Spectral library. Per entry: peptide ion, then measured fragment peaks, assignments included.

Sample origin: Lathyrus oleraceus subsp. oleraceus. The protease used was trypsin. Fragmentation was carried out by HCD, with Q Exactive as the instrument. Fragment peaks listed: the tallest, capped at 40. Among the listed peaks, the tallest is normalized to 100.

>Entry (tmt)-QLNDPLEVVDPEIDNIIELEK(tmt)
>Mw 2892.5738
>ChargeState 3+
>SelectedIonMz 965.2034
MZ  norm. int.  assignment
700.383  100  b4
230.170  43  whole tag
455.214  40  int. DPLE
1039.564  36  b7
376.275  34  y1
399.222  34
505.319  33  y2
747.444  32  y4
910.522  30  b6
227.102  30  int. PE
618.402  27  y3
860.529  26  y5
585.357  22  b3
340.187  22  int. PLE
1176.827  21
2617.931  21
2154.042  18
569.259  18  int. PEIDN
1138.637  17  b8
505.279  17
961.208  16
358.229  14  b1
255.073  14
657.338  13
342.130  13  int. DPE
361.460  13
190.672  12
619.710  12
302.151  12
216.146  12
243.133  11  int. LE
281.331  11
230.077  11  int. ND
324.308  11
306.454  11
213.269  10
168.610  10
155.805  10
285.533  9
141.610  9
Probability: 0.99